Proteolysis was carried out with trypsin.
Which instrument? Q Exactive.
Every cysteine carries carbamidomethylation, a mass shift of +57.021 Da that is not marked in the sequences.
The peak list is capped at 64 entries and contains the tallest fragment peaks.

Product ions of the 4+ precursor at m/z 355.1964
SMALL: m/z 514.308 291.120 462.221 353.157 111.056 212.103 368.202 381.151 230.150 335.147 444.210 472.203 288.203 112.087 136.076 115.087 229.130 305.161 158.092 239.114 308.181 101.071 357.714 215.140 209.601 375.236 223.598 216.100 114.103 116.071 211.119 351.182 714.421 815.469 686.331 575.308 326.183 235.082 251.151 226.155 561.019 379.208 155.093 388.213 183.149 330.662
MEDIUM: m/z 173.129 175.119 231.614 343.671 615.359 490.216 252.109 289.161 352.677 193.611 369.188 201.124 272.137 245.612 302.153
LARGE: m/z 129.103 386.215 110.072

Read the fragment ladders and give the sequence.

Neutral mass 1416.756 Da (precursor m/z 355.1964, 4+).

y fragments, read from the C-terminus, starting with one water and one proton (19.018):
y1 175.119: +156.101 = R
y2 289.161: +114.042 = N
y3 386.215: +97.054 = P
y4 514.308: +128.093 = K
y5 615.359: +101.051 = T
y6 714.421: +99.062 = V
y7 815.469: +101.048 = T
MH+ exceeds the last y ion by 602.29, corresponding to an unread stretch

For the b series, read from the N-terminus and start from a proton (1.007):
b2 252.109: +251.102 = tentatively H + N, order unknown
b3 353.157: +101.048 = T
b4 490.216: +137.059 = H

Joining the ladders at b 490.216 and y 815.469: 113.09 = L/I

Sequence with mass gaps: [251.102]THLTVTKPNR. Mass does not tell L from I, so L stands for either.

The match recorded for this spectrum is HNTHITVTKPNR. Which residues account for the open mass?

251.102 = HN (calculated 251.102)
The whole peptide comes to 1416.759 Da, against 1416.756 measured.

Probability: 0.99
Peak labels: 110.072 [imm(H)], 112.087 [imm(R-NH3)], 158.092 [y1-NH3], 173.129 [int. TV-CO], 175.119 [y1], 193.611 [y3(2+)], 201.124 [int. TV], 211.119 [int. TH-CO], 212.103 [int. PN], 215.140 [int. IT], 216.100 [int. NT], 226.155 [int. KP], 230.150 [int. TK], 235.082 [b2-NH3], 239.114 [int. TH], 245.612 [b4(2+)], 251.151 [int. HI], 252.109 [b2], 272.137 [y2-NH3], 289.161 [y2], 302.153 [b5(2+)], 308.181 [y5(2+)], 335.147 [b3-H2O], 343.671 [b6-H2O(2+)], 352.677 [b6(2+)], 353.157 [b3], 357.714 [y6(2+)], 368.202 [y3-H2O], 369.188 [y3-NH3], 386.215 [y3], 462.221 [a4], 472.203 [b4-H2O], 490.216 [b4], 514.308 [y4], 615.359 [y5], 686.331 [b6-H2O], 714.421 [y6], 815.469 [y7]